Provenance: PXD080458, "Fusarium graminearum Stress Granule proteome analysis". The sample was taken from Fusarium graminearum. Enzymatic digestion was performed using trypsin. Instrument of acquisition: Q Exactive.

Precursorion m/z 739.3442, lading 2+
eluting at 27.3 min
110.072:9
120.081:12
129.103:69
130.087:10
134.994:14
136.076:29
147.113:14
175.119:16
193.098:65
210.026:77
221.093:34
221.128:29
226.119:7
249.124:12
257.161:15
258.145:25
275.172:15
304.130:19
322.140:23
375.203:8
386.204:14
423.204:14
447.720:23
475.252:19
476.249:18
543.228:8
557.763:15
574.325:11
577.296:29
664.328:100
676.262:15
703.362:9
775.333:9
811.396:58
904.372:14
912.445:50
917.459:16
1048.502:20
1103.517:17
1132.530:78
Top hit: (ac)-SGDKMDVEVAEQK (99%)
Formula: C60H100N16O25S
Intensity explained: 27%
Bond coverage: 8 of 12
Order not fixed by the main ion series: S1-K4, A10-E11
Matched peaks: y1 (147.11) | y2 (275.17) | y4 (475.25) | y5 (574.33) | y6 (703.36) | y8 (917.46) | y9 (1048.50) | b6 (676.26) | b7 (775.33) | b8 (904.37) | y1-H2O (129.10) | y1-NH3 (130.09) | y2-H2O (257.16) | y2-NH3 (258.15) | y3-H2O (386.20) | b5-H2O (543.23)